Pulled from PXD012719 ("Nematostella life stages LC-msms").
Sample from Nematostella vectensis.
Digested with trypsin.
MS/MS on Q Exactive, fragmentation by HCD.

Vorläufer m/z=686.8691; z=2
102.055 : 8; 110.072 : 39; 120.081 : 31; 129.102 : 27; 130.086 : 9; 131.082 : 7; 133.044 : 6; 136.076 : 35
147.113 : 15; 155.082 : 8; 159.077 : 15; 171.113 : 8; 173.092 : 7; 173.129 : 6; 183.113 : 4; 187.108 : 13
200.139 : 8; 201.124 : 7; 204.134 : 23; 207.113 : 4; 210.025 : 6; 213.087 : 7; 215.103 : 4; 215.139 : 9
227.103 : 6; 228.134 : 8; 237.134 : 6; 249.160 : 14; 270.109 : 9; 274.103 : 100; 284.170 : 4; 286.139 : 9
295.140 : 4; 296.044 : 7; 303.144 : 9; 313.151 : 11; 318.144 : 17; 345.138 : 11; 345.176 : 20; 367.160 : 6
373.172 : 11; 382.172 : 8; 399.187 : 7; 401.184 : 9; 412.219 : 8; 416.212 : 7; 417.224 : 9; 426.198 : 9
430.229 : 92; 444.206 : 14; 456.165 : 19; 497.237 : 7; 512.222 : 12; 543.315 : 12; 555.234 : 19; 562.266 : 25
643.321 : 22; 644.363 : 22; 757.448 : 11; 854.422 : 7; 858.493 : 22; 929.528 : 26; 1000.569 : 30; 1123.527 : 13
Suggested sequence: TGDVAATITLPEGK [very high]
Modifications: none; Formula: C59H101N15O22; Calculated mass: 1371.7246 Da; Explained intensity: 58%; Neutral mass: 1371.724 Da; Residues whose order the peaks leave open: T1-G2, P11-E12
Annotation:
- y1, 147.11
- y2, 204.13
- y4, 430.23
- y5, 543.32
- y6, 644.36
- y7, 757.45
- y8, 858.49
- y9, 929.53
- y10, 1000.57
- b2, 159.08
- b3, 274.10
- b4, 373.17
- b5, 444.21
- y1-H2O, 129.10
- y1-NH3, 130.09
- y2-NH3, 187.11
- y4-H2O, 412.22
- b5-H2O, 426.20
- b6-H2O, 497.24
- a2, 131.08
- a4, 345.18
- a5, 416.21
- int(AT-H2O), 155.08
- int(VA), 171.11
- int(AT), 173.09
- int(DV), 215.10
- int(TI), 215.14
- int(PE), 227.10
- int(DVA), 286.14
- Imm-E, 102.06